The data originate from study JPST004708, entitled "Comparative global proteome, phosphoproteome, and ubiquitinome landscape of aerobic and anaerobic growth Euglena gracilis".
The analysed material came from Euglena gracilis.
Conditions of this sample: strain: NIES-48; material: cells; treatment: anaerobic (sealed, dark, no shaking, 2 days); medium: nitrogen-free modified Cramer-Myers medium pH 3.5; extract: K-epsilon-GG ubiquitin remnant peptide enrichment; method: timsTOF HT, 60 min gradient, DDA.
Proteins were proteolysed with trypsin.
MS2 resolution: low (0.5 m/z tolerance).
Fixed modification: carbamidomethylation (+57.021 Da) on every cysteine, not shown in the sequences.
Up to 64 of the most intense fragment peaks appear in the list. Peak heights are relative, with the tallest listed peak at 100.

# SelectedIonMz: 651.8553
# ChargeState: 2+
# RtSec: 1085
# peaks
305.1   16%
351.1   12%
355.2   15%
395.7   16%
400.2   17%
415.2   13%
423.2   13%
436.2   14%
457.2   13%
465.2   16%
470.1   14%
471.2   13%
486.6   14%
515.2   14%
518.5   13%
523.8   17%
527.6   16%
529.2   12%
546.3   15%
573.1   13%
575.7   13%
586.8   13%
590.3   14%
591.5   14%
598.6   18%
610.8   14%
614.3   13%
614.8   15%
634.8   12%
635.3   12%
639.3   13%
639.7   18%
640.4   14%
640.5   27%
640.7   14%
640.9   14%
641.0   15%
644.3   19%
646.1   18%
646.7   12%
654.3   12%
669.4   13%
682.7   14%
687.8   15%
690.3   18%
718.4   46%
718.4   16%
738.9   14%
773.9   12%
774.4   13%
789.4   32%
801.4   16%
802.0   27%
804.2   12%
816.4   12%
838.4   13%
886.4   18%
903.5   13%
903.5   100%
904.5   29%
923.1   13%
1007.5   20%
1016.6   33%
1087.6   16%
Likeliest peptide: TNALNAATIQASK
Estimated confidence: confident
Modifications: none; Formula: C54H95N17O20; Mass error: +1.6 ppm; Matched intensity: 32%; Bond coverage: 7 of 12; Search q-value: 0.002; Protein match: Phosphoglycerate kinase (PGKP, Q66PT3); Measured neutral mass: 1301.696 Da; Residues the ladder does not order: T1-N2, A7-T8, I9-Q10, A11-K13
Fragment annotation:
ion	m/z
y3	305.1
y5	546.3
y7	718.4
y8	789.4
y9	903.5
y10	1016.6
y11	1087.6
b4	400.2
y4-H2O	415.2
y5-NH3	529.2
y9-NH3	886.4
b7-NH3	639.3
y9 iso1	904.5